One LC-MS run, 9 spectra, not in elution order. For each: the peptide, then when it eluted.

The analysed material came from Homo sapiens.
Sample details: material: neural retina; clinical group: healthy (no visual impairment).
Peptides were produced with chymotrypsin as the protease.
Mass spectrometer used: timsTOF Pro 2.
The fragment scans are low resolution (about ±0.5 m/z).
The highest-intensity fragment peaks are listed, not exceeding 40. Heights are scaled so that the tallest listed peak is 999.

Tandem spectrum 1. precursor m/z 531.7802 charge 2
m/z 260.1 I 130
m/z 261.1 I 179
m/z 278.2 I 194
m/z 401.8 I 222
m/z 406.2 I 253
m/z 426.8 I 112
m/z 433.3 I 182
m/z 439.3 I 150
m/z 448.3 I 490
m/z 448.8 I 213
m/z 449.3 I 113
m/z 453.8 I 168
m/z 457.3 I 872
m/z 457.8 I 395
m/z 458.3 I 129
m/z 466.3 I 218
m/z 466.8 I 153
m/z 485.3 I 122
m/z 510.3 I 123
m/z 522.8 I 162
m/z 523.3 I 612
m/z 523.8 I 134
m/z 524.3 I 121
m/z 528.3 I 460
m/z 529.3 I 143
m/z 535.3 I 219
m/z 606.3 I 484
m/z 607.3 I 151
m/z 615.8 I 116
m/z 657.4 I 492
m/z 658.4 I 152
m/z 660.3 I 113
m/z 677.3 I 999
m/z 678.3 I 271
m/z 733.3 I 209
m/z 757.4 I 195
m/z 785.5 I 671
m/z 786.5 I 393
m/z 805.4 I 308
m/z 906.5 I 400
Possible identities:
#1 GVTKAAEKQM 99%
Peaks accounted for: 260.1: y2-H2O | 261.1: y2-NH3 | 278.2: y2 | 406.2: y3 | 439.3: b5-H2O | 453.8: y8++ | 457.3: b5 | 510.3: b6-H2O | 522.8: precursor-H2O++ | 528.3: b6 | 529.3: b6 iso1 | 535.3: y4 | 606.3: y5 | 607.3: y5 iso1 | 657.4: b7 | 658.4: b7 iso1 | 660.3: y6-NH3 | 677.3: y6 | 678.3: y6 iso1 | 757.4: a8 | 785.5: b8 | 786.5: b8 iso1 | 805.4: y7 | 906.5: y8
Recorded at 7.4 min

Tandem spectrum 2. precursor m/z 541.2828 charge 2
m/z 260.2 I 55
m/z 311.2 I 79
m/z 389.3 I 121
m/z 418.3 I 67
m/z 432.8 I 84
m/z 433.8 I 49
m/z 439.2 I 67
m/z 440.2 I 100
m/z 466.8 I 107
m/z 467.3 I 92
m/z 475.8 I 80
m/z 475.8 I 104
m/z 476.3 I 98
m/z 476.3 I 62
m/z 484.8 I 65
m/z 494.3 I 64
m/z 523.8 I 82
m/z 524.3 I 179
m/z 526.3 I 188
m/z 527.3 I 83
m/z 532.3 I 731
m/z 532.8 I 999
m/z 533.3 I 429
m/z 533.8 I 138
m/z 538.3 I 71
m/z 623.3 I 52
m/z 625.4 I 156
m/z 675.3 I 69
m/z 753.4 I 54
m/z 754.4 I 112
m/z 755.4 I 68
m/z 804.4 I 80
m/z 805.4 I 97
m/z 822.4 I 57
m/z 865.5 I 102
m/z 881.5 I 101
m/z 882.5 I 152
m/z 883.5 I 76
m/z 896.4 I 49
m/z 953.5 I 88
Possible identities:
#1 QAQEVHEKL 99%
Peaks accounted for: 260.2: y2 | 311.2: b3-NH3 | 389.3: y3 | 432.8: y7-H2O++ | 439.2: b4-H2O | 440.2: b4-NH3 | 475.8: b8++ | 526.3: y4 | 527.3: y4 iso1 | 532.3: precursor-H2O++ | 538.3: b5-H2O | 625.4: y5 | 675.3: b6-H2O | 754.4: y6 | 755.4: y6 iso1 | 804.4: b7-H2O | 805.4: b7-NH3 | 822.4: b7 | 865.5: y7-NH3 | 882.5: y7 | 883.5: y7 iso1 | 953.5: y8
Recorded at 9.2 min

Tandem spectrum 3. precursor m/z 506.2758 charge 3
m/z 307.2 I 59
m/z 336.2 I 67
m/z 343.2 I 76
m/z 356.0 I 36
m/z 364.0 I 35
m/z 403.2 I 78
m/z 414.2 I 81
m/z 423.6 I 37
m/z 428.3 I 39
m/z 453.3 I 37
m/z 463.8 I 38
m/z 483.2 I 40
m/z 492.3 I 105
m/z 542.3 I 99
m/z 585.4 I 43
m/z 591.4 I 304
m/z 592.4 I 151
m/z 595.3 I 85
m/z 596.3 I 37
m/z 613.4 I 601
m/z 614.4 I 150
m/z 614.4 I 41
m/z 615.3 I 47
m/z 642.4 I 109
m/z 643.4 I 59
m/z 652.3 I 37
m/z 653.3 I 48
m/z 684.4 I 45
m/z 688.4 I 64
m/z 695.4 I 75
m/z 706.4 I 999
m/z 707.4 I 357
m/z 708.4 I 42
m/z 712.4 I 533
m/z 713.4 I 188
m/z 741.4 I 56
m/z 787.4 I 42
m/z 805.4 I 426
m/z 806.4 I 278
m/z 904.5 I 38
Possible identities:
#1 AKNDLAVVDVRIGM[Oxidation] 99%
Peaks accounted for: 307.2: b6++ | 336.2: y3 | 403.2: y7++ | 463.8: b9++ | 492.3: y4 | 542.3: b5 | 585.4: a6 | 591.4: y5 | 592.4: y5 iso1 | 595.3: b6-H2O | 613.4: b6 | 614.4: b6 iso1 | 688.4: y6-H2O | 695.4: b7-NH3 | 706.4: y6 | 707.4: y6 iso1 | 712.4: b7 | 713.4: b7 iso1 | 787.4: y7-H2O | 805.4: y7 | 806.4: y7 iso1 | 904.5: y8
Recorded at 25.7 min

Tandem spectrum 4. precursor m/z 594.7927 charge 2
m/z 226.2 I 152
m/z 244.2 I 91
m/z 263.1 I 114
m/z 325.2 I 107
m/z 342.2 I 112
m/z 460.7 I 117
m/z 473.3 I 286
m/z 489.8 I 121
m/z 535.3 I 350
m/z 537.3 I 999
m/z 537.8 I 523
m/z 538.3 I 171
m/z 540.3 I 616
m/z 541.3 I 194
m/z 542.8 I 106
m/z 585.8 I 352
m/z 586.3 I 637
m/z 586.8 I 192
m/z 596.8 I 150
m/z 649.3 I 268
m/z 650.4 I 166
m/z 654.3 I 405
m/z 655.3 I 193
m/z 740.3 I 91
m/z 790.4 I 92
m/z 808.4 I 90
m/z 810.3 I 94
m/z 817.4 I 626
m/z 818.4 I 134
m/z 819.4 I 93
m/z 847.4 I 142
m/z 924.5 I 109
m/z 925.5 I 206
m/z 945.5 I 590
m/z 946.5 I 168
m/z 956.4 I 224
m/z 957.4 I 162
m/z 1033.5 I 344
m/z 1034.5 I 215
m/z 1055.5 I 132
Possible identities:
#1 DKKYNPTWH 99%
Peaks accounted for: 226.2: b2-H2O | 244.2: b2 | 325.2: y2-NH3 or b5++ | 342.2: y2 | 473.3: y7++ | 535.3: b4 | 537.3: y8++ | 540.3: y4 | 541.3: y4 iso1 | 585.8: precursor-H2O++ | 649.3: b5 | 654.3: y5 | 655.3: y5 iso1 | 817.4: y6 | 818.4: y6 iso1 | 847.4: b7 | 945.5: y7 | 946.5: y7 iso1 | 1033.5: b8 | 1034.5: b8 iso1
Recorded at 10.7 min

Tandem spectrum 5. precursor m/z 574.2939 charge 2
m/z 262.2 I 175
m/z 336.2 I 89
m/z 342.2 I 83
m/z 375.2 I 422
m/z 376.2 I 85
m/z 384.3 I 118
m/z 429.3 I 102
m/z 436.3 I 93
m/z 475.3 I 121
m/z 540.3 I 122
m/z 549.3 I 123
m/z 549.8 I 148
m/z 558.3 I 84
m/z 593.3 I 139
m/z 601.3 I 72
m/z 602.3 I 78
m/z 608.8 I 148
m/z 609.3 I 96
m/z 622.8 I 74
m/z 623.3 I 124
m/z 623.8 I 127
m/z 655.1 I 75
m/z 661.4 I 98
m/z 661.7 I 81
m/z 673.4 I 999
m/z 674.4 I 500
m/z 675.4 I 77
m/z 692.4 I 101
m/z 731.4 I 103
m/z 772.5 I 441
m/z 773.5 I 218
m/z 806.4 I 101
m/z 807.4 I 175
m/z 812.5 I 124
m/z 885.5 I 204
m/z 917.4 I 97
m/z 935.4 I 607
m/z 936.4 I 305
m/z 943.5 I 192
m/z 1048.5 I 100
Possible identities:
#1 VLENVKEMW 99%
Peaks accounted for: 336.2: y2 | 342.2: b3 | 593.3: y4 | 692.4: y5 | 806.4: y6 | 812.5: b7 | 917.4: y7-H2O | 935.4: y7 | 936.4: y7 iso1 | 943.5: b8 | 1048.5: y8
Recorded at 28.7 min

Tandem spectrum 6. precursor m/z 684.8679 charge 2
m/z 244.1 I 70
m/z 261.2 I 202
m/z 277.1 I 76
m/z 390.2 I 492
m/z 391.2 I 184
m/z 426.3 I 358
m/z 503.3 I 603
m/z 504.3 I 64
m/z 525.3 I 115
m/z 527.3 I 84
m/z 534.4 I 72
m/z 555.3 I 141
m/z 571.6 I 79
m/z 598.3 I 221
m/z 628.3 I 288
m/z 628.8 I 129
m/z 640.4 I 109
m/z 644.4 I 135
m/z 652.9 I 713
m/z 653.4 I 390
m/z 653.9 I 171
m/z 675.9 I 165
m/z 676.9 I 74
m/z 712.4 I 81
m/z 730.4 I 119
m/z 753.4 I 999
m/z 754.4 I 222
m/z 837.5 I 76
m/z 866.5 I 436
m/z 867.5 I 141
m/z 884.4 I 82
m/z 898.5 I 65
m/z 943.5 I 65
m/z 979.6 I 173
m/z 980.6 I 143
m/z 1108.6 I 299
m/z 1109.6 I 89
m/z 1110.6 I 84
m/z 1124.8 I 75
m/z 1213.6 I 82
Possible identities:
#1 IM[Oxidation]ELINNVAKAH 99%
Peaks accounted for: 244.1: b2-NH3 | 261.2: b2 | 390.2: b3 | 391.2: b3 iso1 | 426.3: y4 | 503.3: b4 | 504.3: b4 iso1 | 525.3: y5 | 598.3: b5-H2O | 628.3: y11++ | 675.9: precursor-H2O++ | 712.4: b6-H2O | 730.4: b6 | 753.4: y7 | 754.4: y7 iso1 | 866.5: y8 | 867.5: y8 iso1 | 943.5: b8 | 979.6: y9 | 1108.6: y10 | 1109.6: y10 iso1 | 1124.8: b10-H2O | 1213.6: b11
Recorded at 19.0 min

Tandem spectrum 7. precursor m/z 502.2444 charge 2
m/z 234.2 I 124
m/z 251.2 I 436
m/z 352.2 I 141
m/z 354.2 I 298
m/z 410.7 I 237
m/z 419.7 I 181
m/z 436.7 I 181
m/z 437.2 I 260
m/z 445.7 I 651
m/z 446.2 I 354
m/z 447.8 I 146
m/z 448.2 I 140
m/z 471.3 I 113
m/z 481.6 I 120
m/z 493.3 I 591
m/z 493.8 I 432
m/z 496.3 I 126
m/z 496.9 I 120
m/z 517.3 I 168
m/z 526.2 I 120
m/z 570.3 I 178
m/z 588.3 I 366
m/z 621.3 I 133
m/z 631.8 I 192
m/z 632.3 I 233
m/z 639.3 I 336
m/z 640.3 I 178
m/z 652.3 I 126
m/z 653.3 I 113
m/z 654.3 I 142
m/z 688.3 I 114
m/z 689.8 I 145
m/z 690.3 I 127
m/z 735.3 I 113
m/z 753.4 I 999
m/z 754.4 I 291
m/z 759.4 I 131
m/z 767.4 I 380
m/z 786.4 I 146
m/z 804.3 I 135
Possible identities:
#1 LHTDGDKAF 99%
Peaks accounted for: 234.2: b4++ or b2-NH3 | 251.2: b2 | 352.2: b3 | 445.7: y8++ | 493.3: precursor-H2O++ | 496.3: a5 | 621.3: b6-H2O | 639.3: b6 | 640.3: b6 iso1 | 652.3: y6 | 735.3: y7-H2O | 753.4: y7 | 754.4: y7 iso1 | 767.4: b7
Recorded at 11.3 min

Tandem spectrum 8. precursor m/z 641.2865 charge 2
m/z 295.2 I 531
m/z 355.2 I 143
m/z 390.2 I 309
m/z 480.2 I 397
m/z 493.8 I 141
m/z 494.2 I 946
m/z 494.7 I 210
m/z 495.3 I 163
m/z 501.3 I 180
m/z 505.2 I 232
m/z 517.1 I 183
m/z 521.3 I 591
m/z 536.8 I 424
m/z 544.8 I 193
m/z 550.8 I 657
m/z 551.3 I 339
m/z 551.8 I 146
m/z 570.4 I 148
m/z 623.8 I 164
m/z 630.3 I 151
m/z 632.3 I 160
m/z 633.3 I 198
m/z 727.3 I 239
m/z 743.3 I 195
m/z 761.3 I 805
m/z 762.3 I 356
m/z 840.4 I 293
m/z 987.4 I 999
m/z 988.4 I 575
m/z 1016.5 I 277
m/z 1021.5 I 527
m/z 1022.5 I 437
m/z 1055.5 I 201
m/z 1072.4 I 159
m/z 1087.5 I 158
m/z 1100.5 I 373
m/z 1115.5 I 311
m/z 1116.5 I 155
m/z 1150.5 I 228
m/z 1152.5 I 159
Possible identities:
#1 MEEDKQPEIY 99%
Peaks accounted for: 295.2: y2 | 390.2: b3 | 494.2: b8++ | 505.2: b4 | 521.3: y4 | 550.8: b9++ | 633.3: b5 | 743.3: b6-H2O | 761.3: b6 | 762.3: b6 iso1 | 840.4: b7-H2O | 987.4: b8 | 988.4: b8 iso1 | 1021.5: y8 | 1022.5: y8 iso1 | 1100.5: b9 | 1150.5: y9
Recorded at 18.1 min

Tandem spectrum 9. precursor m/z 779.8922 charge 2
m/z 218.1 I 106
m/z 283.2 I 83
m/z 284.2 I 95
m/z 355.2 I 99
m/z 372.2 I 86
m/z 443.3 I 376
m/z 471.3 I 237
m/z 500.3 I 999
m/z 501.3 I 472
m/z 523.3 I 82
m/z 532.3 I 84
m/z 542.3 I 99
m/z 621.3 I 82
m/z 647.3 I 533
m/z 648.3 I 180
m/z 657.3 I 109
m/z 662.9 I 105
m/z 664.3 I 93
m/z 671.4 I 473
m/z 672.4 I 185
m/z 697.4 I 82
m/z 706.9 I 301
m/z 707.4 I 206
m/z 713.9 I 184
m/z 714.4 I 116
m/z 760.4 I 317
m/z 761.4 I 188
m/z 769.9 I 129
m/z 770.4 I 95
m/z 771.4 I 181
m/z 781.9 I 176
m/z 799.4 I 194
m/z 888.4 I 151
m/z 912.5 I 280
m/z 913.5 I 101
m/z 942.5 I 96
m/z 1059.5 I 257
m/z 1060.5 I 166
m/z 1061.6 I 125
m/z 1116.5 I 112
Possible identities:
#1 DGKAVAEQLFGPQAQ 99%
Peaks accounted for: 218.1: y2 | 283.2: b3-H2O | 284.2: b3-NH3 | 355.2: b4-NH3 | 372.2: b4 | 443.3: y4 | 471.3: b5 | 500.3: y5 | 542.3: b6 | 647.3: y6 | 648.3: y6 iso1 | 671.4: b7 | 672.4: b7 iso1 | 706.9: b14++ | 760.4: y7 | 761.4: y7 iso1 | 799.4: b8 | 888.4: y8 | 912.5: b9 | 913.5: b9 iso1 | 1059.5: b10 | 1060.5: b10 iso1 | 1116.5: b11
Recorded at 28.5 min